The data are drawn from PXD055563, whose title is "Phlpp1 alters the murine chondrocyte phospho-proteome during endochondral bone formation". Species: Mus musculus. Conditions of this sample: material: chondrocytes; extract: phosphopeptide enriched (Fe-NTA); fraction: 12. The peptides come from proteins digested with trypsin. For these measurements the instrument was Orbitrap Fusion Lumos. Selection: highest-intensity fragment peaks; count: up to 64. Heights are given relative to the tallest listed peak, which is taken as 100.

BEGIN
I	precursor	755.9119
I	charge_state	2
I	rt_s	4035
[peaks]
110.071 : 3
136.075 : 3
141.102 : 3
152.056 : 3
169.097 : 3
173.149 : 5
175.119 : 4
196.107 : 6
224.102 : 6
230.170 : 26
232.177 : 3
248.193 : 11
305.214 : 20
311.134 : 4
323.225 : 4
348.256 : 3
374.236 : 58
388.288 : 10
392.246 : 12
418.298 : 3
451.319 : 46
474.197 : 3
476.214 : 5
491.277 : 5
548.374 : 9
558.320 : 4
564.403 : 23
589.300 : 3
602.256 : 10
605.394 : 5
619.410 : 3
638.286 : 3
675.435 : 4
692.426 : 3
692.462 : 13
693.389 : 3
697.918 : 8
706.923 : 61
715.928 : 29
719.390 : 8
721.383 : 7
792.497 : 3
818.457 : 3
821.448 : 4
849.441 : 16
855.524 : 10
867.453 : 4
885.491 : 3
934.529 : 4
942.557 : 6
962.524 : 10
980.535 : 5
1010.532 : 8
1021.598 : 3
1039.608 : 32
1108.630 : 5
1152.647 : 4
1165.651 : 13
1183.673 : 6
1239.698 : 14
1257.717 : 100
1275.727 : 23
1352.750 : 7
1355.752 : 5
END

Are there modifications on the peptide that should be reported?
Yes. Mods: a TMTpro tag on the N-terminus, phosphorylation on S1 and a TMTpro tag on K7.

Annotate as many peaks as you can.
m/z 706.923: precursor-H3PO4++
m/z 451.319: y(1)+
m/z 1039.608: y(6)+
m/z 564.403: y(2)+
m/z 305.214: cleaved tag
m/z 849.441: b(5)-H3PO4+
m/z 692.462: y(3)+
m/z 855.524: y(4)+
m/z 962.524: b(6)-H3PO4+
m/z 721.383: b(4)-H3PO4+
m/z 942.557: y(5)+
m/z 476.214: int(PSYQ)
m/z 558.320: b(3)-H3PO4+
m/z 675.435: y(3)-NH3+
m/z 1021.598: y(6)-H2O+
m/z 136.075: imm(Y)
m/z 638.286: b(3)-H2O+
m/z 589.300: int(PSYQI)

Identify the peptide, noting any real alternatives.
1. (tmtpro)-S(ph)PSYQIK(tmtpro) [99%]